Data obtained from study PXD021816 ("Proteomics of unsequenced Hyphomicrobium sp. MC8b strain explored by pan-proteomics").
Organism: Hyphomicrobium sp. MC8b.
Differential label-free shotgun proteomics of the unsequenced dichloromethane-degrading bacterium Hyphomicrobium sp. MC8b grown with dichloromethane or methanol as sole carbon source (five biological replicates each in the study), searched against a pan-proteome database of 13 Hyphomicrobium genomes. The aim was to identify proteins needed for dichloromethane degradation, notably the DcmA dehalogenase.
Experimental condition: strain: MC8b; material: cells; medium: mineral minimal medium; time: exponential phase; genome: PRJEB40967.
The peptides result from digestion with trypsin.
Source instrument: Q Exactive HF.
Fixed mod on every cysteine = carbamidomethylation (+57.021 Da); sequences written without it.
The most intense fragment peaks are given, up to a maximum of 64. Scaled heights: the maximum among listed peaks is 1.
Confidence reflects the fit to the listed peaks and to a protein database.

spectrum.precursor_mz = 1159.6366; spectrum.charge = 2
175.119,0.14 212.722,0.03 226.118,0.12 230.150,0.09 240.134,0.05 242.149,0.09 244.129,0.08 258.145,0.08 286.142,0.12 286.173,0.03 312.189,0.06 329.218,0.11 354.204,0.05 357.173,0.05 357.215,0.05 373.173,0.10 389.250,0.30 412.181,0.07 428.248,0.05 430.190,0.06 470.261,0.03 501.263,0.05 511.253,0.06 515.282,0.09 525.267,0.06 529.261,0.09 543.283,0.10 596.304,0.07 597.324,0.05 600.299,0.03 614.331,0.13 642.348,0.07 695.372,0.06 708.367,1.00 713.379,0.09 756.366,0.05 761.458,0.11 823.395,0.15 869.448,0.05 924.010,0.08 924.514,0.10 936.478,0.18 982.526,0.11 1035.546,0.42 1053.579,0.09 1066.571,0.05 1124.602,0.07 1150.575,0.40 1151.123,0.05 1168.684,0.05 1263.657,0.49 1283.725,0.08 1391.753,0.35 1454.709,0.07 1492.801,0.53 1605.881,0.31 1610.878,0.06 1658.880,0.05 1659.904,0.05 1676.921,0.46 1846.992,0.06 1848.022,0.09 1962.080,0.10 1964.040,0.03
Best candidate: VSGIDGIALTKLDVLDGFDTIR
Match confidence: confident
Calculated mass: 2317.2529 Da
Precursor mass error: +2.5 ppm
Cleavages seen: 17 of 21
Observed mass: 2317.259 Da
Interpreted peaks:
175.119,0.14(y1) 212.722,0.03(none) 226.118,0.12(b3-18) 230.150,0.09(internal TK) 240.134,0.05(internal SGI-18) 242.149,0.09(internal GIA) 244.129,0.08(b3) 258.145,0.08(internal SGI) 286.142,0.12(internal GID) 286.173,0.03(none) 312.189,0.06(none) 329.218,0.11(a4) 354.204,0.05(none) 357.173,0.05(internal DGIA) 357.215,0.05(b4) 373.173,0.10(internal SGID) 389.250,0.30(y3) 412.181,0.07(none) 428.248,0.05(none) 430.190,0.06(none) 470.261,0.03(none) 501.263,0.05(a6) 511.253,0.06(b6-18) 515.282,0.09(none) 525.267,0.06(none) 529.261,0.09(b6) 543.283,0.10(none) 596.304,0.07(none) 597.324,0.05(none) 600.299,0.03(none) 614.331,0.13(none) 642.348,0.07(b7) 695.372,0.06(b8-18) 708.367,1.00(y6) 713.379,0.09(b8) 756.366,0.05(none) 761.458,0.11(none) 823.395,0.15(y7) 869.448,0.05(none) 924.010,0.08(y17(2+)) 924.514,0.10(y17(2+) isotope) 936.478,0.18(y8) 982.526,0.11(none) 1035.546,0.42(y9) 1053.579,0.09(none) 1066.571,0.05(y20(2+)) 1124.602,0.07(none) 1150.575,0.40(y10) 1151.123,0.05(prec-17(2+)) 1168.684,0.05(b12) 1263.657,0.49(y11) 1283.725,0.08(b13) 1391.753,0.35(y12) 1454.709,0.07(none) 1492.801,0.53(y13) 1605.881,0.31(y14) 1610.878,0.06(none) 1658.880,0.05(none) 1659.904,0.05(y15-17) 1676.921,0.46(y15) 1846.992,0.06(none) 1848.022,0.09(none) 1962.080,0.10(none) 1964.040,0.03(none)